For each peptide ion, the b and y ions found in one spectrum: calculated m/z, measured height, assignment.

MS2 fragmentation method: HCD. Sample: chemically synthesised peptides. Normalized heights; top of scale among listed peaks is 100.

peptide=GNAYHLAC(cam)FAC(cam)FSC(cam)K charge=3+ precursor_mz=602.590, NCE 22
147.113,7 (y1)
172.072,14 (b2)
243.109,5 (b3)
271.126,2 (y4^2+)
307.143,5 (y2)
351.141,22 (y5^2+)
364.180,5 (b7^2+)
386.659,16 (y6^2+)
394.175,20 (y3)
444.195,12 (b8^2+)
460.194,10 (y7^2+)
517.729,25 (b9^2+)
540.209,13 (y8^2+)
541.244,43 (y4)
553.248,34 (b10^2+)
633.263,14 (b11^2+)
656.315,2 (b6)
700.799,8 (y11^2+)
701.275,100 (y5)
727.352,13 (b7)
772.312,57 (y6)
782.331,25 (y12^2+)
817.849,56 (y13^2+)
887.383,25 (b8)
919.380,24 (y7)
1034.451,14 (b9)
1079.411,6 (y8)
1105.488,16 (b10)
1150.448,2 (y9)

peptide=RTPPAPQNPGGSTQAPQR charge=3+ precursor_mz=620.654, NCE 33
175.119,6 (y1)
226.634,2 (b4^2+)
258.156,7 (b2)
262.153,1 (b5^2+)
303.178,2 (y2)
310.679,3 (b6^2+)
350.690,1 (y6^2+)
355.209,2 (b3)
374.709,2 (b7^2+)
400.230,23 (y3)
431.730,4 (b8^2+)
452.262,1 (b4)
471.267,17 (y4)
480.257,1 (b9^2+)
499.754,39 (y10^2+)
523.299,100 (b5)
556.776,1 (y11^2+)
599.326,11 (y5)
620.805,8 (y12^2+)
669.331,2 (y13^2+)
700.374,13 (y6)
748.410,22 (b7)
787.406,8 (y7)
801.903,2 (y16^2+)
844.427,23 (y8)
862.453,38 (b8)
901.449,30 (y9)
998.501,56 (y10)
1073.549,1 (b11)
1112.544,11 (y11)

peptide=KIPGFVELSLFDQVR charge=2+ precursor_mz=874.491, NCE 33
175.119,13 (y1)
242.186,11 (b2)
274.187,4 (y2)
402.246,40 (y3)
489.274,1 (y8^2+)
517.273,15 (y4)
616.358,2 (b11^2+)
642.397,1 (b6)
664.341,35 (y5)
753.901,96 (y13^2+)
777.425,32 (y6)
810.443,7 (y14^2+)
864.457,100 (y7)
977.541,71 (y8)
1106.584,93 (y9)
1205.652,51 (y10)
1352.721,15 (y11)
1409.742,30 (y12)
1506.795,94 (y13)
1619.879,3 (y14)

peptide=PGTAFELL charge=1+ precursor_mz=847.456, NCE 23
245.186,2 (y2)
256.129,6 (b3)
327.166,17 (b4)
474.235,30 (b5)
521.297,5 (y4)
592.334,2 (y5)
603.277,71 (b6)
693.382,2 (y6)
716.361,100 (b7)
750.403,1 (y7)

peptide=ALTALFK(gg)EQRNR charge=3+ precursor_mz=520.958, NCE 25
185.128,12 (b2)
286.176,3 (b3)
287.164,1 (y4^2+)
472.755,2 (y6^2+)
546.289,12 (y7^2+)
602.831,18 (y8^2+)
638.349,25 (y9^2+)
688.873,100 (y10^2+)
745.415,3 (y11^2+)

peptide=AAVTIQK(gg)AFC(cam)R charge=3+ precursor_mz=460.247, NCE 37
143.081,33 (b2)
175.119,57 (y1)
242.150,19 (b3)
335.150,27 (y2)
343.198,11 (b4)
482.218,54 (y3)
553.255,100 (y4)
795.393,64 (y5)
923.452,67 (y6)
1036.536,28 (y7)
1137.583,13 (y8)

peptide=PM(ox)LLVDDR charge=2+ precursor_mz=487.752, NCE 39
175.119,73 (y1)
245.095,57 (b2)
290.146,100 (y2)
358.180,15 (b3)
405.173,10 (y3)
471.264,5 (b4)
504.241,24 (y4)
617.325,35 (y5)
730.409,58 (y6)
877.445,8 (y7)

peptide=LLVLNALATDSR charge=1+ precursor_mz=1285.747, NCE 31
175.119,10 (y1)
227.175,5 (b2)
262.151,100 (y2)
326.244,5 (b3)
377.178,3 (y3)
478.226,3 (y4)
549.263,4 (y5)
624.408,10 (b6)
733.384,5 (y7)

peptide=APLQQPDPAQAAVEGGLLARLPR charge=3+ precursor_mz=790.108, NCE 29
169.097,8 (b2)
282.181,5 (b3)
410.240,14 (b4)
476.806,2 (y9^2+)
538.298,19 (b5)
626.380,1 (y12^2+)
661.899,2 (y13^2+)
750.378,3 (b7)
761.447,3 (y15^2+)
809.973,56 (y16^2+)
867.487,5 (y17^2+)
916.013,100 (y18^2+)
952.605,1 (y9)
980.042,16 (y19^2+)
1044.071,9 (y20^2+)
1100.614,9 (y21^2+)